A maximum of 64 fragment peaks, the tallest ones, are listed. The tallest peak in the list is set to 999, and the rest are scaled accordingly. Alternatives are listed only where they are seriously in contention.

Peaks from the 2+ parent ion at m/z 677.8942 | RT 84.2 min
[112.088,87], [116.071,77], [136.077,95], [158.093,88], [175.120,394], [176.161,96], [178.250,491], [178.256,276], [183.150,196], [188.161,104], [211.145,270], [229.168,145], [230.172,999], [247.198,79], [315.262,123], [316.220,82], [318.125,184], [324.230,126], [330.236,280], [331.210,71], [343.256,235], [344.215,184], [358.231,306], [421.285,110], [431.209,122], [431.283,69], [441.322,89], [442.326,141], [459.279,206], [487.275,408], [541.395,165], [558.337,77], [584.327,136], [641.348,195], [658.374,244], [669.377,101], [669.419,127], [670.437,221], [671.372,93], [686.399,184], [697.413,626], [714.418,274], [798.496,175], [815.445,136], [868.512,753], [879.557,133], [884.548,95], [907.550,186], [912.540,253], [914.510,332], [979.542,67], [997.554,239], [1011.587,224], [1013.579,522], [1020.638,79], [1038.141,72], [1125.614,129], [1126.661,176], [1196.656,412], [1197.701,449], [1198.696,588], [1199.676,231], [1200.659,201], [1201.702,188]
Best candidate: [+229.1629]-QEPIPIIC[+57.0215]R
Match probability: 99%
Elemental formula: C57[13C]4H104N15[15N]O16S
Precursor error: +7.2 ppm
Bond coverage: 7 of 8
Protein: L-seryl-tRNA(Sec) selenium transferase (selA, B8FUK2)
Protein positions: 438-446
Order not fixed by the main ion series: P5-I6
Annotation:
- 112.088: Imm-R-NH3
- 158.093: y1-NH3
- 175.120: y1
- 230.172: tag ion
- 318.125: y2-NH3
- 324.230: int(IPI)
- 330.236: a1
- 358.231: b1
- 421.285: int(PIPI)
- 431.209: y3-NH3
- 459.279: a2
- 487.275: b2
- 584.327: b3
- 641.348: y5-NH3
- 658.374: y5
- 669.377: p-NH3(2+)
- 669.419: a4
- 697.413: b4
- 868.512: y7
- 879.557: a6
- 907.550: b6
- 979.542: y8-H2O
- 997.554: y8
- 1020.638: b7
Probably mixed in: [+229.1629]-LVVEQNIVGR (2+, m/z 678.42): y3 331.210, b2 442.326, b3 541.395, y5 558.337, b4 670.437, y6 686.399, b5 798.496, y7 815.445, b6 912.540, y8 914.510, y9 1013.579

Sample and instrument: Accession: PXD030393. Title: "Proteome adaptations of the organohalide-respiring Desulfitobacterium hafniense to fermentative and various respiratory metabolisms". Taxonomy: Desulfitobacterium hafniense DCB-2. Experimental condition: strain: DCB-2; material: cells; extract: OFF-Gel peptide fraction; fraction: 08. Digestion protease: trypsin. Instrument and fragmentation method: Orbitrap Fusion Lumos, HCD.